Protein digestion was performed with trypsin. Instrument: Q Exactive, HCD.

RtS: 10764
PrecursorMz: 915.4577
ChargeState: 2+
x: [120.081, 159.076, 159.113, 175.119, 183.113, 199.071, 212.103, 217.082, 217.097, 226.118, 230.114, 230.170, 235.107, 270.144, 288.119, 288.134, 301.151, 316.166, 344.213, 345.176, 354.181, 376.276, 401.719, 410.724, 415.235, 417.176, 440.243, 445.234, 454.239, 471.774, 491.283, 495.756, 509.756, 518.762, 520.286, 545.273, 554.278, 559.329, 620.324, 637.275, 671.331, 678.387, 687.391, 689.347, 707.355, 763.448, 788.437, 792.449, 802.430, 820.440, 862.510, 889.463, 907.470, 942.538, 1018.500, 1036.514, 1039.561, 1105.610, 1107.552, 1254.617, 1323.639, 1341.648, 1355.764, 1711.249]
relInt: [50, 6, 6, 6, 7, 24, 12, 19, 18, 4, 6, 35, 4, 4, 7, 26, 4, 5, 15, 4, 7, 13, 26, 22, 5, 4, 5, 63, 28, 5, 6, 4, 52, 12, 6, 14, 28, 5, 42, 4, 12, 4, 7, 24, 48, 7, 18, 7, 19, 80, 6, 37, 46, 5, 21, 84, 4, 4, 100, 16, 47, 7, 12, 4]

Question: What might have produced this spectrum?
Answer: [+229.1629]-NFESLSEAFSVASAAA, probability 99%

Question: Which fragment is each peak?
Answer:
m/z 120.081: imm(F)
m/z 159.076: AS internal
m/z 199.071: ES-H2O internal
m/z 212.103: ASA-H2O internal
m/z 217.082: ES internal
m/z 217.097: FS-H2O internal
m/z 230.114: ASA internal
m/z 230.170: intact tag
m/z 235.107: FS internal
m/z 288.119: SEA internal
m/z 301.151: y4-H2O
m/z 344.213: b1
m/z 345.176: SVAS internal
m/z 491.283: b2
m/z 620.324: b3
m/z 689.347: b4-H2O
m/z 707.355: b4
m/z 792.449: a5
m/z 802.430: b5-H2O
m/z 820.440: b5
m/z 889.463: b6-H2O
m/z 907.470: b6
m/z 1018.500: b7-H2O
m/z 1036.514: b7
m/z 1107.552: b8
m/z 1254.617: b9
m/z 1323.639: b10-H2O
m/z 1341.648: b10